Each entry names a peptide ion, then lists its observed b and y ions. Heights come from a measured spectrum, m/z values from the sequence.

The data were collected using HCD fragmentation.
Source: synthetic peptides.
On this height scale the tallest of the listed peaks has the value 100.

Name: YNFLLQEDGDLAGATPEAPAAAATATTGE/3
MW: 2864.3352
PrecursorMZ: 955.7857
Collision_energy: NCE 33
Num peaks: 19
148.060 34 y1
205.082 46 y2
278.114 100 b2
306.130 39 y3
407.177 20 y4
425.182 88 b3
538.266 47 b4
579.262 10 y6
650.299 9 y7
651.350 35 b5
779.409 23 b6
863.411 8 y10
908.451 18 b7
960.463 24 y11
1023.478 10 b8
1195.527 79 b10
1257.596 26 y14
1308.611 17 b11
1379.648 7 b12

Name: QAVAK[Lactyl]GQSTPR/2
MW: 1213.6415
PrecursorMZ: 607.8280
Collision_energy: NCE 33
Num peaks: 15
175.119 33 y1
200.103 36 b2
272.172 12 y2
299.171 22 b3
370.208 9 b4
373.219 5 y3
423.227 7 y7^2
458.746 5 y8^2
460.251 14 y4
588.310 12 y5
645.331 100 y6
845.448 40 y7
916.485 82 y8
1015.553 47 y9
1086.590 7 y10

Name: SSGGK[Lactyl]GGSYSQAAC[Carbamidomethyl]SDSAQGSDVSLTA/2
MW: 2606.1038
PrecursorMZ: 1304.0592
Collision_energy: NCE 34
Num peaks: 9
191.103 100 y2
289.114 18 b4
489.230 36 b5
603.273 21 b7
690.305 18 b8
853.369 21 b9
1068.459 35 b11
1139.496 35 b12
1210.533 24 b13

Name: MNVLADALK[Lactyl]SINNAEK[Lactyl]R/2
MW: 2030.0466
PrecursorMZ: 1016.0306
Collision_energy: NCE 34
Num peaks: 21
175.119 25 y1
246.091 100 b2
345.159 61 b3
375.235 26 y2
458.243 7 b4
504.278 8 y3
529.280 5 b5
575.315 8 y4
644.307 7 b6
689.358 11 y5
715.344 8 b7
803.401 29 y6
828.428 3 b8
916.485 17 y7
1003.517 71 y8
1203.633 42 y9
1316.717 18 y10
1387.754 17 y11
1502.781 21 y12
1573.818 17 y13
1686.902 5 y14

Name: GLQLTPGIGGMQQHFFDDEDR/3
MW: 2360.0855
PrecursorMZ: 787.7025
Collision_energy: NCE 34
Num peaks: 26
171.113 31 b2
175.119 29 y1
290.146 19 y2
299.171 65 b3
412.255 11 b4
419.188 28 y3
513.303 18 b5
534.215 27 y4
540.723 4 y8^2
649.242 10 y5
734.302 5 y11^2
762.812 6 y12^2
791.323 26 y13^2
796.311 31 y6
847.865 13 y14^2
876.376 15 y15^2
924.902 100 y16^2
943.379 40 y7
975.426 12 y17^2
1080.438 41 y8
1208.497 13 y9
1336.555 11 y10
1467.596 5 y11
1524.617 9 y12
1581.639 20 y13
1751.744 4 y15

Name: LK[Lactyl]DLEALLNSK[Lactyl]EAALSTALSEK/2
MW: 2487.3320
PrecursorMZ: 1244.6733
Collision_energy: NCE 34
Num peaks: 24
147.113 13 y1
276.155 9 y2
314.207 36 b2
363.187 44 y3
429.234 100 b3
476.271 23 y4
542.318 15 b4
547.309 28 y5
648.356 25 y6
671.361 13 b5
735.388 59 y7
742.398 35 b6
848.472 34 y8
855.482 18 b7
919.509 32 y9
968.566 5 b8
990.547 27 y10
1119.589 26 y11
1319.705 15 y12
1406.737 24 y13
1520.780 39 y14
1633.864 27 y15
1746.948 9 y16
1817.985 9 y17

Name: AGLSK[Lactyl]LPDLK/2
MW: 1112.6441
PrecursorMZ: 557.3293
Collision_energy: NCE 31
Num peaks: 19
129.066 12 b2
147.113 24 y1
242.150 20 b3
260.197 58 y2
329.182 9 b4
375.224 7 y3
393.242 4 y6^2
436.758 15 y7^2
472.277 100 y4
493.300 6 y8^2
521.811 1 y9^2
529.298 7 b5
585.361 43 y5
642.382 5 b6
739.435 1 b7
785.477 28 y6
872.509 71 y7
985.593 6 y8
1042.614 4 y9

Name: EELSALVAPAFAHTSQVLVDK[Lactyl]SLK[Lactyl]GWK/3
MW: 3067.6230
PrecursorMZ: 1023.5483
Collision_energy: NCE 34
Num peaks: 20
147.113 19 y1
259.092 100 b2
333.192 10 y2
372.177 12 b3
390.214 28 y3
530.246 7 b5
590.330 19 y4
643.330 8 b6
790.446 10 y6
990.562 12 y7
1105.589 21 y8
1128.594 31 b11
1128.605 31 y19^2
1164.123 22 y20^2
1204.657 18 y9
1213.658 10 y21^2
1317.741 17 y10
1349.234 6 y24^2
1631.900 12 y13
1732.948 10 y14

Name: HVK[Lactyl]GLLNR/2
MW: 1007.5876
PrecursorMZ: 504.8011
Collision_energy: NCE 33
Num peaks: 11
175.119 16 y1
237.135 33 b2
289.162 2 y2
402.246 3 y3
437.251 4 b3
494.272 3 b4
515.330 3 y4
572.352 26 y5
607.356 4 b5
772.468 100 y6
871.536 47 y7

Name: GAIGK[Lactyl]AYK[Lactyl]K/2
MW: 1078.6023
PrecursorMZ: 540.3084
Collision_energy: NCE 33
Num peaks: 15
129.066 6 b2
147.113 17 y1
242.150 7 b3
299.171 3 b4
347.229 30 y2
391.226 5 y5^2
419.737 3 y6^2
476.279 9 y7^2
499.287 1 b5
510.292 22 y3
570.325 1 b6
581.329 41 y4
781.445 17 y5
838.467 100 y6
951.551 12 y7